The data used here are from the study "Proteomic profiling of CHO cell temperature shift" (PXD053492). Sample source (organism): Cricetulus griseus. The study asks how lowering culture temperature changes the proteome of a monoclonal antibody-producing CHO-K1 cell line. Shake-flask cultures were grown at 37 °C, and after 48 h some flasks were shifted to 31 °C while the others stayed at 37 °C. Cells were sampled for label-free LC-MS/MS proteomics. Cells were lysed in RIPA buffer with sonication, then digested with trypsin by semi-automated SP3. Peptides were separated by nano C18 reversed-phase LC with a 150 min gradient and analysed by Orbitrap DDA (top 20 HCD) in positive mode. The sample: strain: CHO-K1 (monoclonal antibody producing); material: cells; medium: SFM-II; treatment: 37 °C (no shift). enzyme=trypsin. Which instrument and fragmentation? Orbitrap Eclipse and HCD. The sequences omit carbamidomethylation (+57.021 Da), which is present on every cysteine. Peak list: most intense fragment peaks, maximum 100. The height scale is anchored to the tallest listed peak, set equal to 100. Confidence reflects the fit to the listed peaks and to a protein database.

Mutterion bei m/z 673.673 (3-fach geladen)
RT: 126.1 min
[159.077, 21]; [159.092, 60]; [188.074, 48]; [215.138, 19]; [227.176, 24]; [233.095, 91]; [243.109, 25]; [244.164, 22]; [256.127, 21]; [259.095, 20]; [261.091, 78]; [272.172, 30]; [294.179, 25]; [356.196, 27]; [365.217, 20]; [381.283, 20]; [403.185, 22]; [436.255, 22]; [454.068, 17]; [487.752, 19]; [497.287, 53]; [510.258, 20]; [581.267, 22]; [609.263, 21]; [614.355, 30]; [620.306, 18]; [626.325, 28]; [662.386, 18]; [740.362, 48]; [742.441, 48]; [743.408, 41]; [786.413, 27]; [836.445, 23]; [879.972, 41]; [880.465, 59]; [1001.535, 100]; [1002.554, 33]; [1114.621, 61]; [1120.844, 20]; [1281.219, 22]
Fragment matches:
294.179 y(2) +FK
365.217 y(3) +A
436.255 y(4) +A
1001.535 y(9)
1114.621 y(10) +I
614.355 y(11)++ +L
743.408 y(13)++ +EE
836.445 y(15)++ +SV
879.972 y(16)++ +S
261.091 b(2) +ME
233.095 a(2)
Top candidate: MESSVEELISDHLLAAFK, confident
Modifications: none
Calculated monoisotopic mass: 2018.0030 Da
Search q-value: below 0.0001
Order taken from the database: M1-E2, S4-V5, S10-L14, F17-K18